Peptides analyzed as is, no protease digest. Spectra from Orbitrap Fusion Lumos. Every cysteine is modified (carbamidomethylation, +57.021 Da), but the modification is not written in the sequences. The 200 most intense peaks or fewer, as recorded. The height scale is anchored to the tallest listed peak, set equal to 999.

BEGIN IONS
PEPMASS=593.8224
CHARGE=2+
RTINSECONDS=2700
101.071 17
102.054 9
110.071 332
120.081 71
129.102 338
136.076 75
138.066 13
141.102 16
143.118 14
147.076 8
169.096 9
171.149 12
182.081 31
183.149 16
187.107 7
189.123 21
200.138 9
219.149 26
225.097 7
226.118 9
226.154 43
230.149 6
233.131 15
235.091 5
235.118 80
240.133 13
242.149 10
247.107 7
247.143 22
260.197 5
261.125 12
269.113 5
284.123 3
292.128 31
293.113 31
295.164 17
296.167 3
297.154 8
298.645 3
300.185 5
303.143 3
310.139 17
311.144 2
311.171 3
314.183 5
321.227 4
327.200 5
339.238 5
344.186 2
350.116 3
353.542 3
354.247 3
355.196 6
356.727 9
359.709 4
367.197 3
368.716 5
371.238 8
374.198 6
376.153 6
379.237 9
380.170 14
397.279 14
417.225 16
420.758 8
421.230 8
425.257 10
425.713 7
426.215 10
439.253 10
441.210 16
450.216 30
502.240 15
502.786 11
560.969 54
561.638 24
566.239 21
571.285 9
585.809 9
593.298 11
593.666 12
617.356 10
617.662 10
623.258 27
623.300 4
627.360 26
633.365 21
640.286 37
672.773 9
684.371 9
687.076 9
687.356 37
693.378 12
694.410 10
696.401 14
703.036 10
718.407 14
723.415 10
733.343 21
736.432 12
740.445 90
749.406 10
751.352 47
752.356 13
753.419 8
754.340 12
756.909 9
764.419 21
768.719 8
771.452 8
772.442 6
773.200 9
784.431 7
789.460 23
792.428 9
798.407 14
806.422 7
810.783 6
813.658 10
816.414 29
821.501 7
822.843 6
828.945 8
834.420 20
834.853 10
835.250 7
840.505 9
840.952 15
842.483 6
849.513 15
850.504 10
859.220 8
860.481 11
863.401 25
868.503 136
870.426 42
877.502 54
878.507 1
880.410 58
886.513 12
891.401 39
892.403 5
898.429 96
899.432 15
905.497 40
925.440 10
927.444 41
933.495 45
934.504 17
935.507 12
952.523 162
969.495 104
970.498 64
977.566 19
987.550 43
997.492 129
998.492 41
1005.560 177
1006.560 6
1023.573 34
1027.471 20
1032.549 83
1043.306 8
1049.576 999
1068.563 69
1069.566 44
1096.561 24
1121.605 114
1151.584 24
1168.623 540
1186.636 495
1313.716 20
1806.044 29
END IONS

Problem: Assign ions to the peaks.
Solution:
182.081 → y1
310.139 → y2
633.365 → y5
789.460 → y6
952.523 → y7
1049.576 → y8
235.118 → b2
764.419 → b6
877.502 → b7
439.253 → b7^2
1005.560 → b8
292.128 → y2-18
293.113 → y2-17
1032.549 → y8-17
380.170 → b3-18
374.198 → b6-17^2
860.481 → b7-17
987.550 → b8-18
849.513 → a7
977.566 → a8
1186.636 → prec
417.225 → internal PYR
627.360 → internal PYRPL
740.445 → internal PYRPLL
101.071 → Imm-Q
110.071 → Imm-H
136.076 → Imm-Y
311.144 → y2+i
878.507 → b7+i
1006.560 → b8+i

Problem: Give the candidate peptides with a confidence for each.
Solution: HPYRPLLQY
Reliability: very high

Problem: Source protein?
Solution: Cyclin-C (CCNC, P24863, Homo sapiens), residues 154 to 162.

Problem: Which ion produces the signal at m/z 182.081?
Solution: The peak at m/z 182.081 is the ion y1, which here means the last residue (Y), charge 1+.